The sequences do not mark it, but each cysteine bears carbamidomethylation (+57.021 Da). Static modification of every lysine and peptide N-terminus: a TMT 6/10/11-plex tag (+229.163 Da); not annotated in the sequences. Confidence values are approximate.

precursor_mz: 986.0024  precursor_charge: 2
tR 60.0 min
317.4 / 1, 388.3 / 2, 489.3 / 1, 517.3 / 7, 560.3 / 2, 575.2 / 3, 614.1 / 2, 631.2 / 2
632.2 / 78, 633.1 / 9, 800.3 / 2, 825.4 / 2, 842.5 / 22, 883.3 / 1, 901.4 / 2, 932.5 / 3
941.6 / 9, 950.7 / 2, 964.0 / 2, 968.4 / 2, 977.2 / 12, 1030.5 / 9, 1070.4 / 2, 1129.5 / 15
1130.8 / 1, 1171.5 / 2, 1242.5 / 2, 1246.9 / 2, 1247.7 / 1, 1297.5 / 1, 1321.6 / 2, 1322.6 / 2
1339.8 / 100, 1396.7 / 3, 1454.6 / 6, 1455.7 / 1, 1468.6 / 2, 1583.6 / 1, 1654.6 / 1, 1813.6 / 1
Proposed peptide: SAEDPATEVPAVSQNAR 99%
Formula: C79[13C]4H136N23[15N]O31
Intensity explained: 89%
From protein: Adenomatous polyposis coli protein (Apc, Q61315)
Taxon: Mus musculus
Residues whose order the peaks leave open: S1-A2, P5-A6, P10-V12, S13-R17
Peak annotations: y13 = 1339.8, b4 = 632.2, y8 = 842.5, b9 = 1129.5, precursor-H2O^2 = 977.2, y9 = 941.6, b4 iso1 = 633.1, b8 = 1030.5, b3 = 517.3, y14 = 1454.6, b12 = 1396.7, y5 = 575.2, y11 = 1171.5, b2 = 388.3, b6 = 800.3, y10 = 1070.4, a3 = 489.3

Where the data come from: The sample under study is from Mus musculus. The digestion used trypsin. These are CID spectra. Fragment masses are of low resolution, good to about 0.5 m/z.